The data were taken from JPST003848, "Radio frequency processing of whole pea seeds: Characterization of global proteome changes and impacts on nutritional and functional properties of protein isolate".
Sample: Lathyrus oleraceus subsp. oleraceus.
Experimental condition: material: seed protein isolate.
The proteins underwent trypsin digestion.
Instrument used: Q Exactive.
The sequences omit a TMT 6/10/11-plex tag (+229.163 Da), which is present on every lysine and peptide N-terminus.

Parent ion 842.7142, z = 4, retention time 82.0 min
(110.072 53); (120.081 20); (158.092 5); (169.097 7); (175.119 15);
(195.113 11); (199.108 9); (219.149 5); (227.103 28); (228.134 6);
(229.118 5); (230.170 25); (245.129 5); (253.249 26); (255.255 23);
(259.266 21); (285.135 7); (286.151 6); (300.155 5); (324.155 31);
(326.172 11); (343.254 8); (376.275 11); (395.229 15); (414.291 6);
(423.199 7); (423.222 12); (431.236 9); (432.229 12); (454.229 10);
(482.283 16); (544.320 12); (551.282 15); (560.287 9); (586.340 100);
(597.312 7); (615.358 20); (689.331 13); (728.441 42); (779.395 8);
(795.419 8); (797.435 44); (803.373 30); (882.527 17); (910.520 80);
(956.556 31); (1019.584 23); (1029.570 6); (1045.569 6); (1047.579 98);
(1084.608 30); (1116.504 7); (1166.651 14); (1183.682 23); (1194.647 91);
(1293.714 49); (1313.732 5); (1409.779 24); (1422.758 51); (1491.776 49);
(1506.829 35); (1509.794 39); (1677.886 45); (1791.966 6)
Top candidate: LAGDPNLHFVESPALAPPEVQIDIALQQR, 50%; else LAGDPNLHFVESPALAPPEVQIDLALQQR, 50%
I/L variants: identical fragment masses.
Annotation (first sequence): 586.340 b4 | 1047.579 b8 | 1194.647 b9 | 910.520 b7 | 110.072 imm(H) | 1422.758 b11 | 1293.714 b10 | 1491.776 b12-H2O | 1677.886 b14 | 797.435 b6 | 728.441 y6 | 1509.794 b12 | 1506.829 y13 | 324.155 internal PPE | 956.556 y8 | 1084.608 y9 | 227.103 internal PE | 230.170 whole tag | 1409.779 y12 | 1183.682 y10 | 1019.584 a8 | 615.358 y5 | 120.081 imm(F) | 882.527 a7 | 175.119 y1 | 551.282 internal PPEVQ | 1166.651 y10-NH3 | 544.320 y4 | 423.222 internal PPEV | 326.172 internal PEV | 195.113 internal PP | 454.229 internal PEVQ | 431.236 y3 | 199.108 internal PE-CO | 343.254 b1 | 795.419 b13-NH3++ | 169.097 internal PA | 285.135 internal HF | 414.291 b2 | 228.134 internal NL | 1029.570 b8-H2O | 286.151 y2-NH3 | 229.118 internal VE | 300.155 internal DIA | 158.092 y1-NH3